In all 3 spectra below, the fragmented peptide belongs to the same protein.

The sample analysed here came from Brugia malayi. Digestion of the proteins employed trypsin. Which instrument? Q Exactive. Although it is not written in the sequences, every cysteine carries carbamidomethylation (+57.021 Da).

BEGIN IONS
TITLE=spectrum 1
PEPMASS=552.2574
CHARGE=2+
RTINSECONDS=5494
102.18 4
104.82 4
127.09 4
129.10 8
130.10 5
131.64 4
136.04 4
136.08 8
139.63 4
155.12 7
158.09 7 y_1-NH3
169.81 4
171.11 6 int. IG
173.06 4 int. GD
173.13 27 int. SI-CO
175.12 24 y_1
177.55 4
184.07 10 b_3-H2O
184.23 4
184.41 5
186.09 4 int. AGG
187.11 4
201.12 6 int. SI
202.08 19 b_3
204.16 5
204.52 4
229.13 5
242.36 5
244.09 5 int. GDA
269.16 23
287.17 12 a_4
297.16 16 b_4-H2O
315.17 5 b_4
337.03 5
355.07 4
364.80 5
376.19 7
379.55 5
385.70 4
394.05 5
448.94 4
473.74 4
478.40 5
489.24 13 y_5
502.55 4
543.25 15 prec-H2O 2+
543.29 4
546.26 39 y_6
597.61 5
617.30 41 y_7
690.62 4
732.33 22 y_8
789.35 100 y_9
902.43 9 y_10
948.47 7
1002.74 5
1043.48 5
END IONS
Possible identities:
  GGSIGDAGGAADR, 99%

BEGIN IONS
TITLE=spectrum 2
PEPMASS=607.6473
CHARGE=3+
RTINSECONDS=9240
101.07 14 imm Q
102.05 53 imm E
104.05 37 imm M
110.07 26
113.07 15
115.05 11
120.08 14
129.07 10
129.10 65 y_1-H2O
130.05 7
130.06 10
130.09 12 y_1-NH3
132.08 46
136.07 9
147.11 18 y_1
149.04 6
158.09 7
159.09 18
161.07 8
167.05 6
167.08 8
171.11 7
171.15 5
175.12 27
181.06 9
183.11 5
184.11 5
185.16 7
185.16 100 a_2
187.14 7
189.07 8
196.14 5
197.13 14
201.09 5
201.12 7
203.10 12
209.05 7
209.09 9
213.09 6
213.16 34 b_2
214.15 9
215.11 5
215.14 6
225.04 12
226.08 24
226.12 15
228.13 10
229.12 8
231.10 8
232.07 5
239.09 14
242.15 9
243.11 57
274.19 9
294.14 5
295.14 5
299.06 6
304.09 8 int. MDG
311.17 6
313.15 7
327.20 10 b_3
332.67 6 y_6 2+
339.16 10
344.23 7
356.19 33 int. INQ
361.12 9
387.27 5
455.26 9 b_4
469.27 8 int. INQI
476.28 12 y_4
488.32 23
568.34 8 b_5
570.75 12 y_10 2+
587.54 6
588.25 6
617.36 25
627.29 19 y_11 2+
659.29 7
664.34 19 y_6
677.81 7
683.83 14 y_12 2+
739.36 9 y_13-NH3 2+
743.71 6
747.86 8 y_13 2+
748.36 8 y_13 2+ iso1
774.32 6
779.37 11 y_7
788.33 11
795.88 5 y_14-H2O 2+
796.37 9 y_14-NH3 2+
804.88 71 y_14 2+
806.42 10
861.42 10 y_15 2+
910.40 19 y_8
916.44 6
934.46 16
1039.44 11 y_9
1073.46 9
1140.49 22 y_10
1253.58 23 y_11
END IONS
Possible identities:
  VINQILTEMDGMSNKK, 99%

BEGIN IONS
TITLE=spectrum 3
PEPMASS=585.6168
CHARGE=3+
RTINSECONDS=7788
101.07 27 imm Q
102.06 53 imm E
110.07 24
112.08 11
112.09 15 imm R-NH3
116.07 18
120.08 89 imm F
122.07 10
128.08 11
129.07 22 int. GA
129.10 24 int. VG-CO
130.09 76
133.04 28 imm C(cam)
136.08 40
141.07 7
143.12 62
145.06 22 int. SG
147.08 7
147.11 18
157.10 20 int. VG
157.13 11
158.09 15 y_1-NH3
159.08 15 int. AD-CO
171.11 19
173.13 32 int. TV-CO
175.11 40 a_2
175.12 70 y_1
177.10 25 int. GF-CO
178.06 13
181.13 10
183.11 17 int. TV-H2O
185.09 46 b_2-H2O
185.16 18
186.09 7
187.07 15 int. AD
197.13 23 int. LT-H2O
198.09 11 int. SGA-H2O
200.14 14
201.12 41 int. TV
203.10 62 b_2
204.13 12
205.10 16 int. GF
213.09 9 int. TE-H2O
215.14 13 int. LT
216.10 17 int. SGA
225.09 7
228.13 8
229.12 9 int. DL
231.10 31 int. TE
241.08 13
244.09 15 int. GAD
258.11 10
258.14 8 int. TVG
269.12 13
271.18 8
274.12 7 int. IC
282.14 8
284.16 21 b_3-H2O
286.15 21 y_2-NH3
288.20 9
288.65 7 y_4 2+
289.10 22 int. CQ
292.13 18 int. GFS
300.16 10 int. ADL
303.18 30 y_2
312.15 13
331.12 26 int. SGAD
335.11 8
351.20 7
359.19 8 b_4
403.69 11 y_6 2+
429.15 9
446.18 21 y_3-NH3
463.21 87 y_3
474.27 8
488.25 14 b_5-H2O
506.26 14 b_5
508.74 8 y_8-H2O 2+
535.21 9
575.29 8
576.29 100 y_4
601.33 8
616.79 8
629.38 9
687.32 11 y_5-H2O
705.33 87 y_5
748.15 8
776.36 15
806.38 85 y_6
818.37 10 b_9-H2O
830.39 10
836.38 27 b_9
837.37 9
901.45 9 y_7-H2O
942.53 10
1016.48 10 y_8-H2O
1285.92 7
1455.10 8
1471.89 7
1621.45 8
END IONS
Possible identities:
  TTVGFSGADLTEICQR, 99%

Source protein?
vesicle-fusing ATPase (Bm1994, A0A0J9XXY9).

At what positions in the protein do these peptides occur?
GGSIGDAGGAADR (593-605), VINQILTEMDGMSNKK (606-621), TTVGFSGADLTEICQR (684-699).

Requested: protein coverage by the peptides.
Coverage = 45/812 residues = 6%.